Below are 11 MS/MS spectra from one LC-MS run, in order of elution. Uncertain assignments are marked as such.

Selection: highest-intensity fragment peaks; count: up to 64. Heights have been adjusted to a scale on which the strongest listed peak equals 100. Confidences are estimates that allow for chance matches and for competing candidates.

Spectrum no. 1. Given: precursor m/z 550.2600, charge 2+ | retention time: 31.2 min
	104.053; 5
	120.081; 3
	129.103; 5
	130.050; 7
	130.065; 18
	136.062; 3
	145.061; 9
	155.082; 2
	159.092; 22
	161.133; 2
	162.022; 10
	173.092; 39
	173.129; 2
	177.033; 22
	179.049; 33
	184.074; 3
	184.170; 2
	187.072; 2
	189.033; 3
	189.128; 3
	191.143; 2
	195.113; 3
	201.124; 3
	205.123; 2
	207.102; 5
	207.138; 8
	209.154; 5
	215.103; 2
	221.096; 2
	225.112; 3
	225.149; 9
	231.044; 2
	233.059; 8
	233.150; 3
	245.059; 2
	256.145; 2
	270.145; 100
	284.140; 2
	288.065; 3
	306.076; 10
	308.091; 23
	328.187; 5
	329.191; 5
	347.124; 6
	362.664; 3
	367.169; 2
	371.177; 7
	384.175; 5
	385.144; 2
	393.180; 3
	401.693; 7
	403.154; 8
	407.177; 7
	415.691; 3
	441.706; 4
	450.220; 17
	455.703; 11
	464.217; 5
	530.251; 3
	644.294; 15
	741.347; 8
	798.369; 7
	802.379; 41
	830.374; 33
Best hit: no reliable match
Neutral mass: 1098.505 Da

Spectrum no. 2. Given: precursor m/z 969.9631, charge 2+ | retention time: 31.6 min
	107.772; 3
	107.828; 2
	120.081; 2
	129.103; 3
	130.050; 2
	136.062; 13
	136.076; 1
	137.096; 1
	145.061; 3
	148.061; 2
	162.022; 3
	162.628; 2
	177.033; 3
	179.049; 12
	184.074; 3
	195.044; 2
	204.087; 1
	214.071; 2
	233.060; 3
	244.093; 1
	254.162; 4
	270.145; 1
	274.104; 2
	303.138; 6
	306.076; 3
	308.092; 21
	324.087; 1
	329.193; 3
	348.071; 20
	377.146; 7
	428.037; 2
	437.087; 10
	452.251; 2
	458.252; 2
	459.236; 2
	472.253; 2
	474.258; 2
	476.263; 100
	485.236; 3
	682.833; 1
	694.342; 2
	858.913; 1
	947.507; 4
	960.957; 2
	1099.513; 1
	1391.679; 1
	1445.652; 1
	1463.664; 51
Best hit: unassigned
Neutral mass: 1937.912 Da

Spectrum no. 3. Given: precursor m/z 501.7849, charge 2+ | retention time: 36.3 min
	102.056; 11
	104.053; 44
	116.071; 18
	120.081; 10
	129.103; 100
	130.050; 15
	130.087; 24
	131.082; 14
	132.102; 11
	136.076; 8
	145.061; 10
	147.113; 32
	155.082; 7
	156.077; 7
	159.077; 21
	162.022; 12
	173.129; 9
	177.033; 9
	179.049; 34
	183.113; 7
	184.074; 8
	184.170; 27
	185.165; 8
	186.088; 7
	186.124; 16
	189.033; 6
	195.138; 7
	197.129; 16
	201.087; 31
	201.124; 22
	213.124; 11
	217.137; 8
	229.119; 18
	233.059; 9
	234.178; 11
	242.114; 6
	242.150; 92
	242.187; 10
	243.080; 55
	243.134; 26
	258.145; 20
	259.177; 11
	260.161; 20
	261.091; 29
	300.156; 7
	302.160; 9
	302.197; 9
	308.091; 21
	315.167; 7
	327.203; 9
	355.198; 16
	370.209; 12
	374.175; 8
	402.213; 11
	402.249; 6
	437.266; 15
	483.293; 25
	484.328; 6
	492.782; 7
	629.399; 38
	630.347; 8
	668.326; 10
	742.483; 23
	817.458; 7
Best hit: (ac)-SMLKPSGLK, probability 0.60 or anything else, probability 0.40
Neutral mass: 1001.555 Da
Explained peaks:
129.103: y1-H2O
242.150: y5-H2O²⁺
243.080: b2-H2O
104.053: imm M
629.399: y6
147.113: y1
261.091: b2
483.293: y5-H2O
130.087: y1-NH3
742.483: y7
258.145: internal-SGL
355.198: internal-PSGL
437.266: y8²⁺
130.050: b1
370.209: internal-KPSG
102.056: a1
242.187: y2-H2O
374.175: b3
492.782: p-H2O²⁺
242.114: internal-PSG

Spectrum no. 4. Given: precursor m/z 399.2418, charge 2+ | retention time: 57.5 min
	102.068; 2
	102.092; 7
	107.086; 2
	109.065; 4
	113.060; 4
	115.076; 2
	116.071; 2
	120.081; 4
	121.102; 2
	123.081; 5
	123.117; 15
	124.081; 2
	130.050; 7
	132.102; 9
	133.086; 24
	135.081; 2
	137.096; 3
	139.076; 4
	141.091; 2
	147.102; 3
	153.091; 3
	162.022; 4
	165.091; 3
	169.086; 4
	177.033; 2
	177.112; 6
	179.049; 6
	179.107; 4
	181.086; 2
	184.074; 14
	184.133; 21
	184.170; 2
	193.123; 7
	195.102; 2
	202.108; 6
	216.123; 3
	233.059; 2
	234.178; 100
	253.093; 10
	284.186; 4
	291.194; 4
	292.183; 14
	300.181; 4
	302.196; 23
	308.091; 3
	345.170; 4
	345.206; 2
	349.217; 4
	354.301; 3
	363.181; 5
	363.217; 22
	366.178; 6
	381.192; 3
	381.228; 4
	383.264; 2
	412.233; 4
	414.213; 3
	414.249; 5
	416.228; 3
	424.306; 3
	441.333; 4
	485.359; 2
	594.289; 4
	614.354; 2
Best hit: no reliable match
Neutral mass: 796.469 Da

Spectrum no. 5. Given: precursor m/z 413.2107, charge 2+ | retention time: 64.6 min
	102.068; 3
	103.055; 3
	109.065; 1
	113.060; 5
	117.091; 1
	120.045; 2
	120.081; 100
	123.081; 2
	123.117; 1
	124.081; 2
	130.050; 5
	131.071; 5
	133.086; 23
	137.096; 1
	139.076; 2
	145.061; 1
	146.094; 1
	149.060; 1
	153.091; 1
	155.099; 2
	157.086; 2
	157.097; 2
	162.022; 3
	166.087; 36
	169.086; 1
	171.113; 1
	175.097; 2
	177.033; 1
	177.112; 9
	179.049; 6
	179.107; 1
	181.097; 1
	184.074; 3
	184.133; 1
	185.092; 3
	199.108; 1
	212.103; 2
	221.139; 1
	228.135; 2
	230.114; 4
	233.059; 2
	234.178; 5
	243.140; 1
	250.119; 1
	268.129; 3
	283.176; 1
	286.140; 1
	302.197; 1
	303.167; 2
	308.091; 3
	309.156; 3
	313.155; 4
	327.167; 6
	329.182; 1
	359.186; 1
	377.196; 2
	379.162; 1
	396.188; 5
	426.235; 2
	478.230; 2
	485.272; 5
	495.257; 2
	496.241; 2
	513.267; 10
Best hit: not identified
Neutral mass: 824.407 Da

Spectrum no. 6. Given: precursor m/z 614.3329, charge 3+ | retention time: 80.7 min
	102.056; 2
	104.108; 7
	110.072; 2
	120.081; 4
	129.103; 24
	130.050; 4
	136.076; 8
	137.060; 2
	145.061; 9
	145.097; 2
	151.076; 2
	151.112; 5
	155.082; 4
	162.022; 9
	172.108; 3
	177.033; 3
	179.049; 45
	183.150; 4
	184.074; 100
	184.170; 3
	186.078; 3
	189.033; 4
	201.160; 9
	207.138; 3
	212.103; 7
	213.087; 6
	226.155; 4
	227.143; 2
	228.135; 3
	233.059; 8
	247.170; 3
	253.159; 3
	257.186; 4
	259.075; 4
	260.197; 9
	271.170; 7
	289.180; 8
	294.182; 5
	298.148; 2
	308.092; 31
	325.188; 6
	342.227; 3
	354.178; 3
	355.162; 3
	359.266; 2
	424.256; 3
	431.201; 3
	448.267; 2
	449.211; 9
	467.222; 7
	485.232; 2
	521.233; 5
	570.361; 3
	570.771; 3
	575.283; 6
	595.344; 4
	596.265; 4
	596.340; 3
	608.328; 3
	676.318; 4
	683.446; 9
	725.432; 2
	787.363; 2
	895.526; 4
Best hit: QAATPKGYEPDPNIVKL, probability 0.90
Modifications: none; From protein: Ornithine transcarbamylase, mitochondrial (Otc, P11725); Protein's organism: Mus musculus; Neutral mass: 1839.977 Da
Explained peaks:
683.446: y6
260.197: y2
136.076: imm Y
676.318: b13-H2O²⁺
895.526: y8
342.227: y6²⁺
355.162: b4-NH3
354.178: b4-H2O
172.108: a2
570.771: b11-H2O²⁺
608.328: p-H2O³⁺
102.056: imm E
448.267: y8²⁺
359.266: y3

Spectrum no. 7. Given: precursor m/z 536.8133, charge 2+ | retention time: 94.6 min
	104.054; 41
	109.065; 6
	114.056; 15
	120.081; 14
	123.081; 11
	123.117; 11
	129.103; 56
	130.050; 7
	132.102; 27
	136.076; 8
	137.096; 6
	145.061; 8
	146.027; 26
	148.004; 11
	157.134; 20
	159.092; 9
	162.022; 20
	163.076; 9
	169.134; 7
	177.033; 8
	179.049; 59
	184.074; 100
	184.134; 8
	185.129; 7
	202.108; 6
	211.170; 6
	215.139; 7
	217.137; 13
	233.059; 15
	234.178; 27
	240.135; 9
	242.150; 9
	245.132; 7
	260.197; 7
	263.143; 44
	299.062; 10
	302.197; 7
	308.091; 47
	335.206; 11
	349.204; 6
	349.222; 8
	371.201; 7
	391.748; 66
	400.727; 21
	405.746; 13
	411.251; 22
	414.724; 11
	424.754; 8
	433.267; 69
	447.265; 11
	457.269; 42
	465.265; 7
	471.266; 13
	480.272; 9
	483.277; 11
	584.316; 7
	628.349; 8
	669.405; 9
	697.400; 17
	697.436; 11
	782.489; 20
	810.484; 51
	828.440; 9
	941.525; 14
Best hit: PAARTSLLML, probability 0.50 or (ac)-AGKRELLML, probability 0.35 or anything else, probability 0.15
More than one sequence is compatible with the scan.
Neutral mass: 1071.612 Da
Explained peaks (best match):
810.484: b8
263.143: y2
104.054: imm M
132.102: y1
782.489: a8
697.400: b7
941.525: b9
471.266: b9²⁺
405.746: b8²⁺
669.405: a7
240.135: b3
584.316: b6
245.132: y2-H2O
349.204: b7²⁺

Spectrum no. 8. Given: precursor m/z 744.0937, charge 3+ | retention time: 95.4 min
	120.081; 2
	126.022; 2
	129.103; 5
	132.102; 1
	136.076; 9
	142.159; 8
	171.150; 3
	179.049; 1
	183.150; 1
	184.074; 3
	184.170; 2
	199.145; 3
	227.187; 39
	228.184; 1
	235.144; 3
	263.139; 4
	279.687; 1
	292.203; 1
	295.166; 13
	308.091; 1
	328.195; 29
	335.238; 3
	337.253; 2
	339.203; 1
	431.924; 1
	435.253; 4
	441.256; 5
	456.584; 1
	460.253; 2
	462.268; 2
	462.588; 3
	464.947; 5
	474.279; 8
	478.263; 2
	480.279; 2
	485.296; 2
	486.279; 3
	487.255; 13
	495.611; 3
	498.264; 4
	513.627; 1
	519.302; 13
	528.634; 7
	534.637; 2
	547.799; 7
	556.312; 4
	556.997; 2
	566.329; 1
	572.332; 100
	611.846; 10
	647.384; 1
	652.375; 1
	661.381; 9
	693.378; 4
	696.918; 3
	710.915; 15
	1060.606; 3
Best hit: not identified
Neutral mass: 2229.259 Da

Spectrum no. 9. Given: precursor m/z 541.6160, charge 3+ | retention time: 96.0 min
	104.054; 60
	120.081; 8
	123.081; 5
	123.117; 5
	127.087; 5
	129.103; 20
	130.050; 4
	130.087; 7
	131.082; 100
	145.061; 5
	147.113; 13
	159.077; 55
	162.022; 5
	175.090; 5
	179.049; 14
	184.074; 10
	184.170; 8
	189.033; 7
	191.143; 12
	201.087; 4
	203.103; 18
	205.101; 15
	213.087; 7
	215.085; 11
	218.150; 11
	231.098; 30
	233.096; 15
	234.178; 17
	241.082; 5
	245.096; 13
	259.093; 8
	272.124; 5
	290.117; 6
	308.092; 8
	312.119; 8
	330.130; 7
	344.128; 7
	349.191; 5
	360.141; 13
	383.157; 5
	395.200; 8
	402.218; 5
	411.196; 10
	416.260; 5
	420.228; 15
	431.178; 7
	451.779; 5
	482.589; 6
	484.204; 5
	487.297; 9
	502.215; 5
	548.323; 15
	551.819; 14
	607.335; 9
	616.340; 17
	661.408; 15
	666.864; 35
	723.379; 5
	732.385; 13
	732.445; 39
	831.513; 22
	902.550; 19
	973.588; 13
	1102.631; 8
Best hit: no confident match
Neutral mass: 1621.826 Da

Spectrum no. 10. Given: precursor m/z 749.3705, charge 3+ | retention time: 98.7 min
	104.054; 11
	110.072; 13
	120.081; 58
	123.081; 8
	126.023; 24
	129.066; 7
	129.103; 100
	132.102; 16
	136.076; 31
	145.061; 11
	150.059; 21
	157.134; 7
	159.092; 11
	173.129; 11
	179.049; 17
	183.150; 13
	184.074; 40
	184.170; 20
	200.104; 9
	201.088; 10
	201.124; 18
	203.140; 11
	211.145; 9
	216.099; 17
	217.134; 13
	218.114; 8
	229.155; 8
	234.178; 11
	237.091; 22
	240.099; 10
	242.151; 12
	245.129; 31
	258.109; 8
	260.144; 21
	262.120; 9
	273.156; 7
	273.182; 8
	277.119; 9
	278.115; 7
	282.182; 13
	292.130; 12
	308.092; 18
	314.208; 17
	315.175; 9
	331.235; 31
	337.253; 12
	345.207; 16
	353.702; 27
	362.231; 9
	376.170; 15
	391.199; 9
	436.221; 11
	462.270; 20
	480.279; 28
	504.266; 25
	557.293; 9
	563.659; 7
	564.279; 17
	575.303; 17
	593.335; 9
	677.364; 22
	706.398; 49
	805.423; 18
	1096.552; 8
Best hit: none found
Neutral mass: 2245.090 Da

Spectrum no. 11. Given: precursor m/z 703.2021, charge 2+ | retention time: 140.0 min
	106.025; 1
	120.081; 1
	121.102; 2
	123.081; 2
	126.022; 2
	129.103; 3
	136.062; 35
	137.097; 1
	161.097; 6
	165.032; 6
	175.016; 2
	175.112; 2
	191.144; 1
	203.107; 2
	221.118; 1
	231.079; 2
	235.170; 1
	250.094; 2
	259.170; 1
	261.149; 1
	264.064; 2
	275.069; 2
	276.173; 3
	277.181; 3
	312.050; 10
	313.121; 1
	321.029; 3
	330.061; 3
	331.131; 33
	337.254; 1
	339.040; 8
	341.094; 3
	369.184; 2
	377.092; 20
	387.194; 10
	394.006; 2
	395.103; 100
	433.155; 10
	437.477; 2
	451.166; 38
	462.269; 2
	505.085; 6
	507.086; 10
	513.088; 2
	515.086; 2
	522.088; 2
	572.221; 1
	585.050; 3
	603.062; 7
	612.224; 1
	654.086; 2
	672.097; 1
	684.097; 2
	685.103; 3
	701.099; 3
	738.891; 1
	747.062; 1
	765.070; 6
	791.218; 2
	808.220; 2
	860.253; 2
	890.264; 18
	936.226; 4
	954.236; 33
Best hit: not identified
Neutral mass: 1404.390 Da

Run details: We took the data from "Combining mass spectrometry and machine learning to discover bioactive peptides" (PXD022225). Biological source: Mus musculus. Sample preparation did not include digestion with a protease. The method of fragmentation was HCD.